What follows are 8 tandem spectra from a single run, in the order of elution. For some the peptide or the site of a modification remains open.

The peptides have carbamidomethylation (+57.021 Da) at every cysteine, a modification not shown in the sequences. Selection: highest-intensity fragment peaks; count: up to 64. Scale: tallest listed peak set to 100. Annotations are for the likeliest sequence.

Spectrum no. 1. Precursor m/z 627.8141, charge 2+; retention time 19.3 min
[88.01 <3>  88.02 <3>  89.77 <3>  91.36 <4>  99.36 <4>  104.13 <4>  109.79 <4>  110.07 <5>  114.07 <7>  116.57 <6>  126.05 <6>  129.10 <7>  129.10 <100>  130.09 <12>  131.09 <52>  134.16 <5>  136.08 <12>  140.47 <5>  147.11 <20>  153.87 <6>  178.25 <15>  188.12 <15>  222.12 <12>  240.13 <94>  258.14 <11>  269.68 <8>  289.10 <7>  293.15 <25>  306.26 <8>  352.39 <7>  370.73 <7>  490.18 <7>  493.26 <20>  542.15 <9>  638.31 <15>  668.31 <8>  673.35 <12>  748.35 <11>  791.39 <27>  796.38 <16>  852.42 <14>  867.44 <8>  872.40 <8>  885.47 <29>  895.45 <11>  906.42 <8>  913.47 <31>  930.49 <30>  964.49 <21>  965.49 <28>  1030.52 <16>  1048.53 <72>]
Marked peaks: no assignments
Proposed peptide: no peptide assigned
Neutral mass: 1253.614 Da

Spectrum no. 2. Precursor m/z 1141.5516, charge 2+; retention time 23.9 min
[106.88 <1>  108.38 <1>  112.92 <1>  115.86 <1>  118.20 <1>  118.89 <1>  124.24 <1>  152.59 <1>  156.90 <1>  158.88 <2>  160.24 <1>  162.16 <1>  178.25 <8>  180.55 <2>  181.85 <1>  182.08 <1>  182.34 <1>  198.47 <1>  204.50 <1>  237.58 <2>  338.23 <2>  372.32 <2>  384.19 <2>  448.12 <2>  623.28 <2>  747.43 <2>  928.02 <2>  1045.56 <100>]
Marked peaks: no assignments
Proposed peptide: unidentified
Neutral mass: 2281.089 Da

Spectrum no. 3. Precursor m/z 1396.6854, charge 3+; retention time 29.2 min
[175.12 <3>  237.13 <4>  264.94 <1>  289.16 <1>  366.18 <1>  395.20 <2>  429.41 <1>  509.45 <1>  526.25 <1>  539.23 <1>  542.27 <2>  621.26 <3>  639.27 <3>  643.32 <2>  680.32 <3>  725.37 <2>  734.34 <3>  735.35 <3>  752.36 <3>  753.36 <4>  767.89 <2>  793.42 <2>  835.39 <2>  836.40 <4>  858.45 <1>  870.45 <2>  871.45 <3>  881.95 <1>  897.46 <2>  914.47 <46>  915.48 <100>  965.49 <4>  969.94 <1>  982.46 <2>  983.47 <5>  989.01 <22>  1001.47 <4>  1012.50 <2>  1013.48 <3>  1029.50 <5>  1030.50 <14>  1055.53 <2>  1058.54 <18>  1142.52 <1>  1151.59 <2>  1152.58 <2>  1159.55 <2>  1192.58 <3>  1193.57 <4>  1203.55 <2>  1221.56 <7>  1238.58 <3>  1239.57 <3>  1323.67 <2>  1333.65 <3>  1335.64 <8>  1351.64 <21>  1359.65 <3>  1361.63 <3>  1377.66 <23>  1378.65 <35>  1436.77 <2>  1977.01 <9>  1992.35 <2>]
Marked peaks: no assignments
Proposed peptide: no reliable match
Neutral mass: 4187.034 Da

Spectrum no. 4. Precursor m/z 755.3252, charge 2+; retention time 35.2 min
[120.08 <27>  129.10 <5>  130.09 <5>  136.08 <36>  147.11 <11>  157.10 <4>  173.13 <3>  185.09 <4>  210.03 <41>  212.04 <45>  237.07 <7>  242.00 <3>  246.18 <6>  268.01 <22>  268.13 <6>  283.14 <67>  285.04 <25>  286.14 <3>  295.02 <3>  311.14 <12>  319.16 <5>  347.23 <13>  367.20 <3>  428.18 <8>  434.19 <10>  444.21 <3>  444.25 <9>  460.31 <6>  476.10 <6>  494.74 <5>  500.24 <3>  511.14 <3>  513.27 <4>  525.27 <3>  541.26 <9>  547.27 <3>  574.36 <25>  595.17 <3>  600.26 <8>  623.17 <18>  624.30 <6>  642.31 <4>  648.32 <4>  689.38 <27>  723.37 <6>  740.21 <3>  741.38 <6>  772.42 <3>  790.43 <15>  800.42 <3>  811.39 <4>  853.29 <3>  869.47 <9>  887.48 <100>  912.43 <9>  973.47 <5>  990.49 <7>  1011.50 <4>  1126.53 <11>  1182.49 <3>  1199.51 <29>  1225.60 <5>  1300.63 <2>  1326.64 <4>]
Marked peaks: no assignments
Proposed peptide: no reliable match
Neutral mass: 1508.636 Da

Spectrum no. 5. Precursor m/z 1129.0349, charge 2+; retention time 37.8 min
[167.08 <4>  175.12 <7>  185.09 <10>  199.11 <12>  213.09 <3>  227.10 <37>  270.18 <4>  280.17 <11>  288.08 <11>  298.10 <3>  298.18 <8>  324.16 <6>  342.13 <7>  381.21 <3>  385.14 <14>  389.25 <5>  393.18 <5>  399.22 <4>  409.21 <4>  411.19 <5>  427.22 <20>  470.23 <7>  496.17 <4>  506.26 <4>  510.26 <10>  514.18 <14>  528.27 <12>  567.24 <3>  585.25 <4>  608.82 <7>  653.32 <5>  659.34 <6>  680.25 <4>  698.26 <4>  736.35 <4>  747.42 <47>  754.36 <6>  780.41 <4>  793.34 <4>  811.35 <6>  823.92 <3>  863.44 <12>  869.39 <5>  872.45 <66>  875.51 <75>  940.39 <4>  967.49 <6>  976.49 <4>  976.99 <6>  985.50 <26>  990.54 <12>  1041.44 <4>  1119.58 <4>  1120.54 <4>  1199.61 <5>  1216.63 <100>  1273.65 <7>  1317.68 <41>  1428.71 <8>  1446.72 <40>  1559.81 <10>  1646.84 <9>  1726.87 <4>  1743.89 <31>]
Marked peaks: no assignments
Proposed peptide: not identified
Neutral mass: 2256.055 Da

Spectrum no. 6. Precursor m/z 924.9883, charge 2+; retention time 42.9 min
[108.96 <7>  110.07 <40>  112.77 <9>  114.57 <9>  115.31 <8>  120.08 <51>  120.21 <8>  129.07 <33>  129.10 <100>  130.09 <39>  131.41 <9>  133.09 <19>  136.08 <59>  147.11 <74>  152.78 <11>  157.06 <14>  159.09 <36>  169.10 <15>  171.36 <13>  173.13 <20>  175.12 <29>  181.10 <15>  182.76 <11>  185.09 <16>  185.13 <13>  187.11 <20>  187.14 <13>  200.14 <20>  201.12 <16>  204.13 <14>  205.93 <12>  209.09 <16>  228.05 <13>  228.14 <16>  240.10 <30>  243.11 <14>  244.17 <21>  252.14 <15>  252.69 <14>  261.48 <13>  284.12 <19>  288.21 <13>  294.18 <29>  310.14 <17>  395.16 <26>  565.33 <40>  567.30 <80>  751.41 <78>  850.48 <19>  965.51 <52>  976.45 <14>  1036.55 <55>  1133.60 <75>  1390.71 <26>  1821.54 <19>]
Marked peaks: no assignments
Proposed peptide: not identified
Neutral mass: 1847.962 Da

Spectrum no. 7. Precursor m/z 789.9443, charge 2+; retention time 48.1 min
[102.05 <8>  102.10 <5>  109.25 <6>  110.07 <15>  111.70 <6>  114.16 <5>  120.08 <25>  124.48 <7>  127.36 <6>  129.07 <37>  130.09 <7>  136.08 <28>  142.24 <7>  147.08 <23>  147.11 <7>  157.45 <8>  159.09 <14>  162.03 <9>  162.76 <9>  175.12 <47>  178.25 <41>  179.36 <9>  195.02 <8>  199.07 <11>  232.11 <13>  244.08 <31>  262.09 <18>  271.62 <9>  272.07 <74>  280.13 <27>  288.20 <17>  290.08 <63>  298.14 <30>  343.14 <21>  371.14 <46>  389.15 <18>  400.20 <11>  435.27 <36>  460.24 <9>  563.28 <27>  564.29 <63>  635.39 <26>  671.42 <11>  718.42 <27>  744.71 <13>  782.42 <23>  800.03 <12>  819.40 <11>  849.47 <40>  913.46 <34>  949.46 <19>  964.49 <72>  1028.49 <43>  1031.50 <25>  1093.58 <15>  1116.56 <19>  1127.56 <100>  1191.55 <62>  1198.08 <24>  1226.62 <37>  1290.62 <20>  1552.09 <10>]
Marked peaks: no assignments
Proposed peptide: no reliable match
Neutral mass: 1577.874 Da
Seems to contain ions of: ECVYDMM(+15.99)SIFLR (2+, m/z 790.35): y1+ 175.12, y2+ 288.20, b2+ 290.08, b3+ 389.15, y3+ 435.27, y5+ 635.39, y6+ 782.42, y7+ 913.46, y8+ 1028.49, y9+ 1191.55, y10+ 1290.62

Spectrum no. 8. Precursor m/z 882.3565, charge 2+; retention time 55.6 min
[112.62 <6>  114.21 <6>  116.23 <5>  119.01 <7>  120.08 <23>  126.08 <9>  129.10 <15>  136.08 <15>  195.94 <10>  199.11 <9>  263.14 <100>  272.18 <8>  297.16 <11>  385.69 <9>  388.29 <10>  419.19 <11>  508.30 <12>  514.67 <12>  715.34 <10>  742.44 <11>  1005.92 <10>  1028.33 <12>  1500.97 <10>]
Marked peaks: no assignments
Proposed peptide: unknown
Neutral mass: 1762.698 Da

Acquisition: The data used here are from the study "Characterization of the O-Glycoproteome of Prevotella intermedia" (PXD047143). Sample from Prevotella intermedia ATCC 25611 = DSM 20706. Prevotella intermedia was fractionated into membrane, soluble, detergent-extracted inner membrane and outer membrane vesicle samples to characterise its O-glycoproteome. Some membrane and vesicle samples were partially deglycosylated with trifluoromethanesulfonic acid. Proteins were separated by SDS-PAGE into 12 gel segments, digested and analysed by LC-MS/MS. Cells lysed and fractionated; SDS-PAGE into 12 gel segments, in-gel trypsin digestion; Dionex UHPLC with Orbitrap Fusion Lumos, FAIMS, HCD/CID/ETD/EThcD. Sample details: strain: ATCC 25611. Protease for the digest: trypsin. The instrument in this experiment was Orbitrap Fusion Lumos.